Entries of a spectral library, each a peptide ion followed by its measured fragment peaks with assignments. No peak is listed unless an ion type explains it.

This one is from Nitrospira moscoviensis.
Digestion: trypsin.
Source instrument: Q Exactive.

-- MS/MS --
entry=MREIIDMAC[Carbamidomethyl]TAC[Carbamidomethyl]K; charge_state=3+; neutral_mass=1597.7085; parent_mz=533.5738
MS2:
'129.10','0.28' y1-18; '130.09','0.33' y1-17; '133.04','0.34' imm. C(cam); '147.11','0.40' y1; '307.14','0.60' y2; '378.18','0.26' y3
'479.23','0.51' y4; '710.29','0.37' y6; '758.38','1.00' b6
Match probability: 0.99

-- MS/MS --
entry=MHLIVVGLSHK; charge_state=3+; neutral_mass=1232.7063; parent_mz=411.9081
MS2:
'86.10','1.00' imm. L/I; '104.05','0.12' imm. M; '110.07','0.62' imm. H; '129.10','0.19' y1-18; '147.11','0.13' y1; '266.16','0.13' y2-18
'269.11','0.33' b2; '371.20','0.15' y3; '382.19','0.50' b3; '495.27','0.28' b4; '541.30','0.28' y5
Match probability: 0.99

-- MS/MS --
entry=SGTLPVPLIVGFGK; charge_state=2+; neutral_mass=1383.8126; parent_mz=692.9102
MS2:
'120.08','0.05' imm. F; '129.10','0.11' y1-18; '131.08','0.06' internal GT-28; '145.06','0.08' b2; '147.11','0.04' y1; '159.08','0.07' internal GT
'169.13','0.47' internal PV-28; '183.15','0.15' internal LP-28; '186.12','0.04' y2-18; '197.13','0.25' internal PV; '204.13','0.12' y2; '211.14','0.32' internal LP
'218.11','0.15' a3; '228.10','0.88' b3-18; '246.11','1.00' b3; '294.18','0.05' internal PVP; '310.21','0.03' internal LPV; '324.23','0.27' internal PLI
'331.20','0.08' a4; '341.18','0.22' b4-18; '351.20','0.08' y3; '359.19','0.05' b4; '407.26','0.10' internal LPVP; '408.22','0.30' y4
'415.76','0.15' y8(2+); '423.29','0.18' internal VPLI; '438.23','0.03' b5-18; '456.24','0.03' b5; '480.31','0.05' internal PLIVG; '507.29','0.29' y5
'520.35','0.13' internal PVPLI; '619.41','0.07' internal PVPLIV; '620.37','0.16' y6; '733.45','0.05' y7; '830.51','0.83' y8; '929.57','0.06' y9
'1026.63','0.45' y10
Match probability: 0.99

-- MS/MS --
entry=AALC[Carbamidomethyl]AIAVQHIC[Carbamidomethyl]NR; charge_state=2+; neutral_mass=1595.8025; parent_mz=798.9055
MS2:
'256.16','0.19' b3; '345.16','0.39' internal ALC[Carbamidomethyl]; '449.19','0.37' y3; '487.23','0.39' b5; '699.33','0.25' y5; '827.40','0.33' y6
'926.47','0.48' y7; '997.49','1.00' y8; '1110.58','0.50' y9; '1164.59','0.27' y10-17; '1181.62','0.51' y10
Match probability: 0.99